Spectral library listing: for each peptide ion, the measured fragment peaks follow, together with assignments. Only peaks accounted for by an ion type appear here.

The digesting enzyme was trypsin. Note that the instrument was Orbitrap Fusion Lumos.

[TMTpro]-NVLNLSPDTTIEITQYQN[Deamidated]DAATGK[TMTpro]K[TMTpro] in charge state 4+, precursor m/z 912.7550
213.086 5 internal-PD
215.139 5 internal-TI
230.113 9 internal-TQ
296.124 10 internal-PDT-H2O
314.134 13 internal-PDT
415.182 6 internal-PDTT
419.258 12 b1
451.319 17 y1
470.826 8 y3++
518.323 22 b2
521.349 6 y4++
556.866 12 y5++
592.386 28 y6++
631.409 22 b3
649.899 27 y7++
657.308 11 internal-PDTTIE
707.411 52 y8++
745.449 45 b4
762.434 7 y9-H2O++
762.936 10 y9-H2O++ 13C
771.441 34 y9++
830.539 6 a5
852.970 38 y10++
858.536 45 b5
908.490 14 precursor-NH3++++
917.002 9 y11++
927.560 12 b6-H2O
928.545 10 b6-NH3
945.568 100 b6
967.526 35 y12++
1024.064 9 y13++
1041.696 5 y4
1079.579 6 y14-H2O++
1088.582 18 y14++
1112.731 6 y5
1157.646 7 b8
1183.760 6 y6
1258.695 8 b9
1341.729 8 b10-H2O
1413.821 8 y8
1601.866 5 b12
Confidence: firm

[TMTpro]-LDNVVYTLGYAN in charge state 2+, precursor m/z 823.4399
136.075 29 immonium Y
204.097 10 y2
207.113 3 internal-YA-CO
215.139 3 internal-TL
221.091 10 internal-GY
235.108 4 internal-YA
247.107 7 internal-YT-H2O
265.118 5 internal-YT
272.160 5 internal-TLG
292.129 6 internal-GYA
305.215 3 whole tag
334.176 3 internal-LGY
418.298 5 b1
424.183 3 y4
435.223 5 internal-YTLG
533.325 11 b2
647.367 44 b3
718.443 12 a4
728.425 2 b4-H2O
746.435 100 b4
817.513 4 a5
827.490 3 b5-H2O
845.503 90 b5
980.569 3 a6
1008.565 23 b6
1091.604 22 b7-H2O
1109.612 9 b7
1279.725 5 b9
Confidence: firm

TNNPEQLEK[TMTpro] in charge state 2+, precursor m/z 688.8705
199.071 6 b2-NH3
199.108 5 internal-PE-CO
216.098 35 b2
227.103 25 internal-PE
229.093 5 internal-NN
258.109 5 internal-EQ
305.215 9 whole tag
313.113 10 b3-NH3
330.140 10 b3
341.146 10 internal-NPE
355.161 44 internal-PEQ
402.251 8 y4-H2O++
451.319 68 y1
524.304 9 y6++
539.211 9 b5-NH3
562.353 13 y2-H2O
580.362 100 y2
684.298 6 b6
693.446 55 y3
803.487 8 y4-H2O
804.485 14 y4-NH3
821.506 21 y4
950.554 7 y5
1047.603 14 y6
Confidence: firm

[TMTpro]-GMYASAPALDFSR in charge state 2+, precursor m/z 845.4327
175.119 47 y1
245.124 11 y2-NH3
262.150 13 y2
305.215 27 whole tag
362.236 16 b1
397.207 18 internal-PALD
409.219 100 y3
493.275 25 b2
524.247 17 y4
628.345 13 a3
656.338 15 b3
727.378 17 b4
805.420 22 y7
814.410 25 b5
836.429 20 precursor-H2O++
876.458 14 y8
885.445 42 b6
963.487 12 y9
1034.530 22 y10
1281.644 23 b10
Confidence: firm

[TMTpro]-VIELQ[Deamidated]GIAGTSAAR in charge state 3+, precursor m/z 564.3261
243.133 8 internal-IE
305.213 30 whole tag
404.224 7 y4
404.280 32 b1
505.270 11 y5
517.367 39 b2
544.282 9 y6-H2O
562.293 81 y6
615.318 18 y7-H2O
618.415 8 a3
633.329 94 y7
646.409 100 b3
741.484 9 b4-H2O
746.410 7 y8
759.492 45 b4
785.414 7 y9-H2O
803.437 27 y9
888.533 10 b5
932.471 8 y10
945.555 60 b6
1111.663 7 b8-H2O
Confidence: firm

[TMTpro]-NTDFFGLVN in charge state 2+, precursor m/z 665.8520
120.080 41 immonium F
143.118 4 internal-GL-CO
171.113 5 internal-GL
205.097 3 internal-FG
215.102 5 y2-NH3
232.128 3 y2
267.149 3 internal-FF-CO
295.144 2 internal-FF
328.185 2 y3-NH3
385.208 2 y4-NH3
419.257 8 b1
520.303 5 b2
635.330 69 b3
754.404 9 a4
764.392 2 b4-H2O
782.398 80 b4
901.473 10 a5
929.465 15 b5
958.491 3 a6
986.488 100 b6
1071.579 8 a7
1099.568 10 b7
Confidence: firm